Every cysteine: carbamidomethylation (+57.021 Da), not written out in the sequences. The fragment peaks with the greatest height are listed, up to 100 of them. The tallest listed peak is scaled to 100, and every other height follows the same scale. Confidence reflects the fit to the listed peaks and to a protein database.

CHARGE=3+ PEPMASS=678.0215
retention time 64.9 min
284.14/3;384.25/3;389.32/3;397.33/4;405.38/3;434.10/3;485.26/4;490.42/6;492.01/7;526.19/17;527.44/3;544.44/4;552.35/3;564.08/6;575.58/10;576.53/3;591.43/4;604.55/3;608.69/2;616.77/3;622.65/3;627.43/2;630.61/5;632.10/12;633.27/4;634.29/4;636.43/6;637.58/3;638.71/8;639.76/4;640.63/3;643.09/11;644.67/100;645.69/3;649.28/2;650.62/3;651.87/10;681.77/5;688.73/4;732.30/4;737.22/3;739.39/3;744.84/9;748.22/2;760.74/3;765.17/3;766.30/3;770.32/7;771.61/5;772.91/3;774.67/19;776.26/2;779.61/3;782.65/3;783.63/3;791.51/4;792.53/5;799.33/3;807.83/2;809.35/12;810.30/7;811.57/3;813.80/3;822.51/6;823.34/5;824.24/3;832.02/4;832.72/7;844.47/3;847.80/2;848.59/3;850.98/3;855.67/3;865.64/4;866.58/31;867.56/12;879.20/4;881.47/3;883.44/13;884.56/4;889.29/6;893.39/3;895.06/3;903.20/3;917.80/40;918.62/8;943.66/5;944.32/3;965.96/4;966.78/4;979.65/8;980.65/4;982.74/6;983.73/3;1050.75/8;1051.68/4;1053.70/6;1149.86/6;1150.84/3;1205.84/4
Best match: TPGNDWVIVALGHPGEIEK (prob. 99%)
Modified residues: none
Formula: C92H142N24O28
Calculated mass: 2031.0425 Da
Share of listed intensity explained: 52%
Bond coverage: 10 of 18
Ion assignments: 389.32 [y(3)]; 809.35 [y(7)]; 866.58 [y(8)]; 979.65 [y(9)]; 1050.75 [y(10)]; 526.19 [y(10)++]; 632.10 [y(12)++]; 774.67 [y(14)++]; 917.80 [y(17)++]; 644.67 [y(18)+++]; 485.26 [b(5)]; 883.44 [b(8)]; 982.74 [b(9)]; 1053.70 [b(10)]; 638.71 [y(18)-H2O+++]; 575.58 [y(11)++ or y(5)]; 810.30 [y(7) M+1]; 867.56 [y(8) M+1]; 884.56 [b(8) M+1]; 980.65 [y(9) M+1]; 983.73 [b(9) M+1]; 1051.68 [y(10) M+1]

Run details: The sample was digested using trypsin. Fragments were measured at unit resolution, so match them within 0.5 m/z.